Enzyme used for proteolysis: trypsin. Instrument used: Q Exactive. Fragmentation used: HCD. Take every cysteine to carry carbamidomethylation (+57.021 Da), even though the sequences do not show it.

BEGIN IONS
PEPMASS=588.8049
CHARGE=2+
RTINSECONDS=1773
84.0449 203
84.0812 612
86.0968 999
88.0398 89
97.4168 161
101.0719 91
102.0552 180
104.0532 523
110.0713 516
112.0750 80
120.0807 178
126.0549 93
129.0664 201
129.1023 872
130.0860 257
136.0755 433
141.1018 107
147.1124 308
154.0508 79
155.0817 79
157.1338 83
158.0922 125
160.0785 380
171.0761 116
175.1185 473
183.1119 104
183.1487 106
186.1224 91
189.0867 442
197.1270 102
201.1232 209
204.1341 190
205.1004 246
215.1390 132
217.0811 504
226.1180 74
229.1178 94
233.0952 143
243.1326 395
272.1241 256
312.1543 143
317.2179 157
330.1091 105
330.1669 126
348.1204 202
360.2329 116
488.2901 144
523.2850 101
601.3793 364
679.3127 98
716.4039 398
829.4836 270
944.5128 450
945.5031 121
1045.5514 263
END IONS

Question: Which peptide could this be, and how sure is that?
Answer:
1. MTDLDLQGKR: 99%

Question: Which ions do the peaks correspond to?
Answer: 84.0449 [immonium Q-NH3], 84.0812 [immonium K-NH3], 86.0968 [immonium L/I], 88.0398 [immonium D], 101.0719 [immonium Q], 104.0532 [immonium M], 158.0922 [y1-NH3], 175.1185 [y1], 205.1004 [a2], 233.0952 [b2], 312.1543 [internal-TDL-H2O], 330.1091 [b3-H2O], 330.1669 [internal-TDL], 348.1204 [b3], 360.2329 [y3], 488.2901 [y4], 523.2850 [y9++], 601.3793 [y5], 716.4039 [y6], 829.4836 [y7], 944.5128 [y8], 1045.5514 [y9]

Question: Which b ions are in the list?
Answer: b2 and b3.

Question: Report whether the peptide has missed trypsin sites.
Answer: The number of missed sites is 1: after K9.

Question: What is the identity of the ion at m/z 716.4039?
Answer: That's y6 at m/z 716.4039, in other words the last 6 residues (DLQGKR), charge 1+.

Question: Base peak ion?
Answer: Peak m/z 86.0968 -> immonium L/I: the immonium ion of leucine or isoleucine.